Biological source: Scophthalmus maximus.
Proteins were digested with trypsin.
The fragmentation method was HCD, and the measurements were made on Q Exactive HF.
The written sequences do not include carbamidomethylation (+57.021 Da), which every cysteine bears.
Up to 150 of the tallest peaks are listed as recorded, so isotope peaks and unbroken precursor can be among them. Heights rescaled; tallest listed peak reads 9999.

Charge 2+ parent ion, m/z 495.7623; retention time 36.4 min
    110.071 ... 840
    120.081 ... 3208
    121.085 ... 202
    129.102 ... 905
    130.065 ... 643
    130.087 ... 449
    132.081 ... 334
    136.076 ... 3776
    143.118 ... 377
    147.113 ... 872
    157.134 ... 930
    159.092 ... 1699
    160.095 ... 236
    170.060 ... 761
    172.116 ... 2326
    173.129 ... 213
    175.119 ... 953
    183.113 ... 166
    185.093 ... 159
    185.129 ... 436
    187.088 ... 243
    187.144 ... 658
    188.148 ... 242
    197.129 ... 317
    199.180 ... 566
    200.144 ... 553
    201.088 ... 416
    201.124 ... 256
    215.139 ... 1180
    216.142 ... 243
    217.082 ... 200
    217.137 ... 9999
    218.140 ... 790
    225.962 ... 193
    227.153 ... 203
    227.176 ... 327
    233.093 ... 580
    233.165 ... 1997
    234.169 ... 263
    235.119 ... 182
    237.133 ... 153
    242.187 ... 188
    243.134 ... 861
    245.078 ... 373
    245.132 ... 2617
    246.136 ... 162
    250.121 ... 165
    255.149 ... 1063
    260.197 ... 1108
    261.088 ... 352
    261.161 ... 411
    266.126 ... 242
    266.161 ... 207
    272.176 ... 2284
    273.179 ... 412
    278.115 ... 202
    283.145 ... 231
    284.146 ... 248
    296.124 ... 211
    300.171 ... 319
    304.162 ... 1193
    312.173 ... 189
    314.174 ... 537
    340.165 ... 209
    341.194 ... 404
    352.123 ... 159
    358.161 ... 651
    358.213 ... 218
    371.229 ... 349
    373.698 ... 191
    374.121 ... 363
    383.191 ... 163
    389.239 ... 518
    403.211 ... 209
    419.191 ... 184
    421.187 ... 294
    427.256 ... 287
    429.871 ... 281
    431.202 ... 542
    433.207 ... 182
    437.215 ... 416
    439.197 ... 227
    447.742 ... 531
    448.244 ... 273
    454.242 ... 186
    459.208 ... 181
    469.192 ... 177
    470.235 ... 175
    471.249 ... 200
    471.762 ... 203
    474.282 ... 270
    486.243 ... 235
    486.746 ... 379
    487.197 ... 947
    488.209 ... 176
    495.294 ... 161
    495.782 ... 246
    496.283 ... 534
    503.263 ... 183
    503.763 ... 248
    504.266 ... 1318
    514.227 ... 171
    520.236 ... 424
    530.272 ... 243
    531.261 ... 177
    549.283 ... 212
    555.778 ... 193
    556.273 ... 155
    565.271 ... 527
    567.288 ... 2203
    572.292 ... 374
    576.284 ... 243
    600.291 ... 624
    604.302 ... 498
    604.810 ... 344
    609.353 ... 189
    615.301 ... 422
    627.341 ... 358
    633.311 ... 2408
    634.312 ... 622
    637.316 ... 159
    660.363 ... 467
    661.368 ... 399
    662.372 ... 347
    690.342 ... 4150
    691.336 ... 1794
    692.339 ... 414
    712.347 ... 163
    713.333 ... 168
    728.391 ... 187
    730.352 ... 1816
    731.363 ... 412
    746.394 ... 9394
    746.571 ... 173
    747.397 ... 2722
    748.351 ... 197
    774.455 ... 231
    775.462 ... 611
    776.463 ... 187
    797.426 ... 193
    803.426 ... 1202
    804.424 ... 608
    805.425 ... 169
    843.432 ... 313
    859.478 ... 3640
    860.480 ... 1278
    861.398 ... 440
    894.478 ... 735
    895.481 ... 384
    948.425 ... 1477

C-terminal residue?
Lysine, written K.

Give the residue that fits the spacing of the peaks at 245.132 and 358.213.
Gap: 113.081 | Match: leucine or isoleucine (L/I) | Residue mass: 113.084

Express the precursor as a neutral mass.
Mass (neutral) 989.510 Da, computed as (m/z − 1.00728) × 2.

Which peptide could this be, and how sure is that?
MLLEDELK - 0.99

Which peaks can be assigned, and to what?
147.113,y1
260.197,y2
389.239,y3
504.266,y4
633.311,y5
746.394,y6
373.698,y6++
859.478,y7
245.132,b2
358.213,b3
129.102,y1-H2O
130.087,y1-NH3
242.187,y2-H2O
371.229,y3-H2O
615.301,y5-H2O
728.391,y6-H2O
217.137,a2
358.161,internal LED
374.121,internal EDE
471.249,internal LLED
218.140,a2 iso1
246.136,b2 iso1
634.312,y5 iso1
747.397,y6 iso1
860.480,y7 iso1
Likely interfering peptide: IEAIISMYPEGHK (3+, m/z 496.59): b2 243.134, b3 314.174, y3 341.194, b4 427.256, y4 470.235, y5 567.288, y6 730.352, y7 861.398, y8 948.425